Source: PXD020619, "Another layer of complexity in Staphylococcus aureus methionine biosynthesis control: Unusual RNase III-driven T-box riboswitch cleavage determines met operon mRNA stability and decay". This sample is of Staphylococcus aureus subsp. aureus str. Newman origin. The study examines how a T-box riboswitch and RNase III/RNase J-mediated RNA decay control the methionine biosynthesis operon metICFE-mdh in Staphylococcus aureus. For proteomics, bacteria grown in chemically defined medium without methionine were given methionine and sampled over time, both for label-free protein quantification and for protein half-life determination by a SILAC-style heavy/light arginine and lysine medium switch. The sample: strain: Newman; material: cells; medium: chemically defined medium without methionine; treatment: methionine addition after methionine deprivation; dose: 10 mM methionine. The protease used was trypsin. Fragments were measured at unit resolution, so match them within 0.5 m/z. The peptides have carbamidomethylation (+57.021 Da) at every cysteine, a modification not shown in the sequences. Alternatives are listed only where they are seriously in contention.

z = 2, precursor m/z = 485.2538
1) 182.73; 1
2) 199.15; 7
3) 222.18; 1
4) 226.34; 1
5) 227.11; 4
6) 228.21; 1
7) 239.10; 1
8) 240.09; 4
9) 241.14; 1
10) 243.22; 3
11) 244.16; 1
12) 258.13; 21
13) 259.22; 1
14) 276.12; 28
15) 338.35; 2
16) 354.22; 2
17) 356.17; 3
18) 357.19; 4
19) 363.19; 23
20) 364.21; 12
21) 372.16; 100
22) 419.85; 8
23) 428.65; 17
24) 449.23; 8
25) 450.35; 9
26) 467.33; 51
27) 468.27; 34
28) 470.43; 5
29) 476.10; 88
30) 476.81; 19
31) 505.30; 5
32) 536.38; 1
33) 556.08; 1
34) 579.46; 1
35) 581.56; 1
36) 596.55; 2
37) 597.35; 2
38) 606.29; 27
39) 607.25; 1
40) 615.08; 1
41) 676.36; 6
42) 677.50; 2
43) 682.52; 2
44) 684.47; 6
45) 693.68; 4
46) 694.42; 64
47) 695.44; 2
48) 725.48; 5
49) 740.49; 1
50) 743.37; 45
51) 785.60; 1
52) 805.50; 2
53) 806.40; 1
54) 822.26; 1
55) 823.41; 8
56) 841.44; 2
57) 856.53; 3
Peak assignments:
y2	276.12
y4	505.30
y5	606.29
y6	743.37
y6²⁺	372.16
y7	856.53
y7²⁺	428.65
b2	227.11
b3	364.21
b6	694.42
b7	823.41
y2-H2O	258.13
y6-H2O	725.48
y6-H2O²⁺	363.19
y7-H2O²⁺	419.85
b6-H2O	676.36
a2	199.15
prec-H2O²⁺	476.10
y5 13C	607.25
b6-H2O 13C	677.50
b6 13C	695.44
Plausible peptides:
1. ILHTNDEK	confident
Modifications: none | Formula: C41H68N12O15 | Calculated mass: 968.4927 Da | Matched intensity: 72% | Cleavages seen: 6 of 7 | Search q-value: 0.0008 | Neutral mass: 968.493 Da